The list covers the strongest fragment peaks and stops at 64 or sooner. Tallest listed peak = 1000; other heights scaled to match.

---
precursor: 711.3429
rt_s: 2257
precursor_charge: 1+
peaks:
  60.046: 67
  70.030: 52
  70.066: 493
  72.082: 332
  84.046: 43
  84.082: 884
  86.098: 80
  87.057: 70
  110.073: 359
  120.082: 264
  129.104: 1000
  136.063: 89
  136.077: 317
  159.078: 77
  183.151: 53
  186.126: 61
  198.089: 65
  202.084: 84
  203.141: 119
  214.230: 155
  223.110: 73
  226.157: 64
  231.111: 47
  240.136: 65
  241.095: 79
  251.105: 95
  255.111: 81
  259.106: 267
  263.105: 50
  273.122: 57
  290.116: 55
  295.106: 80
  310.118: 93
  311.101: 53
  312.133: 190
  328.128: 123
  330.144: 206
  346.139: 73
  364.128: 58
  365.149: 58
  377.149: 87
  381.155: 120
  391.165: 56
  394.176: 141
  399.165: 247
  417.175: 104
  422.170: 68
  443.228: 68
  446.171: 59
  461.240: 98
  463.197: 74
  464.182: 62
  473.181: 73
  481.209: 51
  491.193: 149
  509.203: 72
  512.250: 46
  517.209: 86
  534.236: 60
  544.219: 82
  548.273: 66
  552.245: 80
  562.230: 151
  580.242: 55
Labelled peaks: y2 = 203.141, y6 = 461.240, y7 = 548.273, b2 = 251.105, b4 = 365.149, b5 = 422.170, b6 = 509.203, b7 = 580.242, y6-H2O = 443.228, b6-H2O = 491.193, b7-H2O = 562.230, a2 = 223.110, a5 = 394.176, a6 = 481.209, a7 = 552.245, Imm-S = 60.046, Imm-L/I = 86.098, Imm-Y = 136.077
Hits:
#1 YSGGGSAL (90%)
PTMs: none
Formula: C30H46N8O12
Mass error: +17.0 ppm
Share of listed intensity explained: 21%
Cleavages seen: 6 of 7
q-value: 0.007
Protein match: Polypeptide N-acetylgalactosaminyltransferase 2 (GALNT2, Q10471)
Protein positions: 24-31
Taxon: Homo sapiens
Measured neutral mass: 710.336 Da
Order not fixed by the main ion series: none

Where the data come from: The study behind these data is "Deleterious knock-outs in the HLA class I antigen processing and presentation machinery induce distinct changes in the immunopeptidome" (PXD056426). The sample was obtained from Homo sapiens. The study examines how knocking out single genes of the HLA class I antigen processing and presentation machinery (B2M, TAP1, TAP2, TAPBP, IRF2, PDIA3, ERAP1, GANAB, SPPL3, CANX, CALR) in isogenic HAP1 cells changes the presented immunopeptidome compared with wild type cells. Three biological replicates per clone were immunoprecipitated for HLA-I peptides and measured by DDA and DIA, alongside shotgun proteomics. Enzyme: none (no digestion step). Run on Q Exactive HF, fragmented with HCD.